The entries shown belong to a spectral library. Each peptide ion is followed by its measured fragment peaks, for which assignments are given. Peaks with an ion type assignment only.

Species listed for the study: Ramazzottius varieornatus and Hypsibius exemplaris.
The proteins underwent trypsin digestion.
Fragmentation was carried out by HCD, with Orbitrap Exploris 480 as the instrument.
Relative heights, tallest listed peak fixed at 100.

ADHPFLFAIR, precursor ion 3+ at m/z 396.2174
175.119 46 y1
253.658 9 y4++
271.176 8 y2-NH3
288.204 42 y2
324.130 50 b3
359.239 100 y3
382.187 9 HPF internal
421.185 16 b4
506.309 81 y4
540.259 21 a5
568.255 39 b5
681.337 21 b6
Chance of being right: 0.99

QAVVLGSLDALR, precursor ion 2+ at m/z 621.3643
172.109 17 a2
175.120 14 y1
182.094 21 b2-H2O
200.104 28 b2
281.164 14 b3-H2O
282.147 9 b3-NH3
299.172 48 b3
380.229 10 b4-H2O
381.211 10 b4-NH3
398.240 9 b4
474.264 12 y4
612.358 26 parent-H2O++
731.404 100 y7
844.491 92 y8
943.559 76 y9
1042.633 41 y10
Chance of being right: 0.99

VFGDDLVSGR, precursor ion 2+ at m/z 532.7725
120.081 56 F immonium
219.149 51 a2
247.144 8 b2
319.174 14 y3
418.243 12 y4
483.238 6 y9++
646.354 17 y6
761.383 9 y7
818.403 100 y8
965.471 31 y9
Chance of being right: 0.99

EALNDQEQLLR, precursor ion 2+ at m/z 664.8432
157.134 4 AL-CO internal
173.092 27 a2
175.119 34 y1
183.076 18 b2-H2O
185.127 3 AL internal
200.141 3 LN-CO internal
201.087 44 b2
228.134 14 LN internal
230.078 3 ND internal
244.093 8 DQ internal
286.174 2 a3
288.203 29 y2
296.160 8 b3-H2O
314.171 3 b3
343.163 9 LND internal
401.287 19 y3
512.322 5 y4-NH3
525.233 7 b5-H2O
529.346 33 y4
640.381 6 y5-H2O
658.389 38 y5
769.423 10 y6-NH3
782.339 3 b7-H2O
786.449 48 y6
884.447 5 y7-NH3
901.475 68 y7
998.492 20 y8-NH3
1015.518 100 y8
1111.579 5 y9-NH3
1128.603 28 y9
Chance of being right: 0.99

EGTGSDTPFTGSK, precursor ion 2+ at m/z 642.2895
145.061 5 GS internal
147.112 11 y1
159.076 19 a2
169.060 12 b2-H2O
187.071 18 b2
234.144 10 y2
270.108 17 b3-H2O
291.167 28 y3
327.129 12 b4-H2O
361.133 6 TGSD internal
392.214 29 y4
414.164 9 b5-H2O
539.279 6 y5
540.258 13 y11-H2O++
630.241 10 b7-H2O
633.784 24 parent-NH3++
636.335 100 y6
737.388 27 y7
834.396 7 y8-H2O
852.406 38 y8
939.434 26 y9
996.459 40 y10
1097.519 6 y11
Chance of being right: 0.99